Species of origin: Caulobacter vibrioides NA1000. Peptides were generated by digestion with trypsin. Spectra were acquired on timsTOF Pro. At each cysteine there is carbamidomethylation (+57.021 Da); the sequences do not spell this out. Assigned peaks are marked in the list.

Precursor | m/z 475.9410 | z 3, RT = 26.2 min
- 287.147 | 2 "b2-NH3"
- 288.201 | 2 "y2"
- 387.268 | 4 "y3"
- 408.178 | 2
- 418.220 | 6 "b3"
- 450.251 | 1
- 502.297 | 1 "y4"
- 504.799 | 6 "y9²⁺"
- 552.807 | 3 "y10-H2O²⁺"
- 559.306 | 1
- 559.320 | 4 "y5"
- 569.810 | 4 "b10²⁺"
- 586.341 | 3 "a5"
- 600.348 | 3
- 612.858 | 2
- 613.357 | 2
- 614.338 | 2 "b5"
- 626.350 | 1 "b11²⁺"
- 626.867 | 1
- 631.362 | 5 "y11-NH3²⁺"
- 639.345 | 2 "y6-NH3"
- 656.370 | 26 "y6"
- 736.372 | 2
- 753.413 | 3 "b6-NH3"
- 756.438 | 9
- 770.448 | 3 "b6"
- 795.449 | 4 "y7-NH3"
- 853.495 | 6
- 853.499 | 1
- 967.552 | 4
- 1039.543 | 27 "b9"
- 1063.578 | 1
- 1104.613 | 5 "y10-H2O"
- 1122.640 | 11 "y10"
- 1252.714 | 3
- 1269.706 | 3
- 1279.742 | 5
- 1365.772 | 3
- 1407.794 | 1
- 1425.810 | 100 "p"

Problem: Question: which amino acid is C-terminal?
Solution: Arginine (R)

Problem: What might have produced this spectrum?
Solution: FRNPVRPGDVIR
Estimated confidence: 0.99

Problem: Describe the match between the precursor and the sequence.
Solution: Compared with the calculated m/z (475.9406), the error amounts to +0.8 ppm.

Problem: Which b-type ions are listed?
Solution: b3, b5, b6, b9, b10 and b11.

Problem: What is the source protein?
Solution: 3-hydroxyacyl-[acyl-carrier-protein] dehydratase FabZ (fabZ, B8GWR2), residues 106 to 117.